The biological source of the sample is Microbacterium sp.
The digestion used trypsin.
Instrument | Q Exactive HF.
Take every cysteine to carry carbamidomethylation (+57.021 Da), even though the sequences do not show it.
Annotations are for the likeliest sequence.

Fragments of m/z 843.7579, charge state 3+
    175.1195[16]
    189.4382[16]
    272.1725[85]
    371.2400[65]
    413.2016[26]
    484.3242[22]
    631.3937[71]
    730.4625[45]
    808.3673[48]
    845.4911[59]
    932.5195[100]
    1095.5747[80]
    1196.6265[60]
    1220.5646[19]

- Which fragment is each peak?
  175.1195 [y1+] | 272.1725 [y2+] | 371.2400 [y3+] | 413.2016 [internal PTVD] | 484.3242 [y4+] | 631.3937 [y5+] | 730.4625 [y6+] | 808.3673 [b7+] | 845.4911 [y7+] | 932.5195 [y8+] | 1095.5747 [y9+] | 1196.6265 [y10+] | 1220.5646 [b11+]

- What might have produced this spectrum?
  {"MKFSGEQPTVDLTYSDVFLVPR": "very strong, 99%"}

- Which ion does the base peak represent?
  At m/z 932.5195 the ion is y8+, which denotes the last 8 residues (SDVFLVPR), charge 1+.

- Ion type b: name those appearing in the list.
  b7 and b11.

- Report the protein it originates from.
  GMP reductase (guaB1, A0AAJ5V6T2, Microbacterium maritypicum), residues 1 to 22 (shared; other genes: 1).